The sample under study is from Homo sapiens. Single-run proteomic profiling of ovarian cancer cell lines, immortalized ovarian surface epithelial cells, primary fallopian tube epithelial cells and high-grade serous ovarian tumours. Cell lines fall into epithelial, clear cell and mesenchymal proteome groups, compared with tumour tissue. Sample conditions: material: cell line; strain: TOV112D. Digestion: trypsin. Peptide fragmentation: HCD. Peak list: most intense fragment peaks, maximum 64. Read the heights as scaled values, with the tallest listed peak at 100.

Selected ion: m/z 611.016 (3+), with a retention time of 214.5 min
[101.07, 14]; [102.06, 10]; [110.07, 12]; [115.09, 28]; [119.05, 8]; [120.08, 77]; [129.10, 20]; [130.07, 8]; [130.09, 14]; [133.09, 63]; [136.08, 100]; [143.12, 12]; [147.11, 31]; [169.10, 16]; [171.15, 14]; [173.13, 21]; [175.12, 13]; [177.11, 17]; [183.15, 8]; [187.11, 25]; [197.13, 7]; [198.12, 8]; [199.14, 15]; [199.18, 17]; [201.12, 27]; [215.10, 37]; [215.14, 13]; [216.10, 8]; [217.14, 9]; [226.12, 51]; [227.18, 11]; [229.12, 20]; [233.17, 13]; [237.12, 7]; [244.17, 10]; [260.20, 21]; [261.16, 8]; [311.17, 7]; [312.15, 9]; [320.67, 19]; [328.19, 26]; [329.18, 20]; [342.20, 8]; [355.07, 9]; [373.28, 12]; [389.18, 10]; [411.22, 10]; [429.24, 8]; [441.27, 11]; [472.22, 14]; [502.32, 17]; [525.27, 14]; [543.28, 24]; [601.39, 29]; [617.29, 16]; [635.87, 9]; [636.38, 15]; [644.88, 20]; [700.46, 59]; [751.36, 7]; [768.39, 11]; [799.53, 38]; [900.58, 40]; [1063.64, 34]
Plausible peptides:
1) VDLTNPQYTVVVEIIK	confident
Mods: none
Formula: C84H139N19O26
Calculated mass: 1830.0139 Da
Matched intensity: 70%
From protein: THUMP domain-containing protein 1 (THUMPD1, Q9NXG2)
Stretches of unproven order: V1-D2, P6-Q7
Fragment ions: 136.08 -> imm. Y | 700.46 -> y6 | 226.12 -> PQ internal | 900.58 -> y8 | 799.53 -> y7 | 215.10 -> b2 | 1063.64 -> y9 | 147.11 -> y1 | 601.39 -> y5 | 201.12 -> TV internal | 328.19 -> b3 | 187.11 -> a2 | 543.28 -> b5 | 260.20 -> y2 | 173.13 -> TV-CO internal | 129.10 -> y1-H2O | 329.18 -> LTN internal | 644.88 -> y11^2 | 229.12 -> DL internal | 502.32 -> y4 | 199.18 -> II-CO internal | 199.14 -> VV internal | 171.15 -> VV-CO internal | 101.07 -> imm. Q | 525.27 -> b5-H2O | 130.09 -> y1-NH3 | 215.14 -> LT internal | 373.28 -> y3 | 768.39 -> b7 | 227.18 -> II internal | 441.27 -> VVEI internal | 102.06 -> imm. E | 411.22 -> b4-H2O | 389.18 -> PQY internal | 635.87 -> y11-H2O^2 | 342.20 -> VEI internal | 429.24 -> b4 | 216.10 -> TN internal | 198.12 -> PQ-CO internal | 311.17 -> LTN-H2O internal | 751.36 -> b7-NH3 | 197.13 -> LT-H2O internal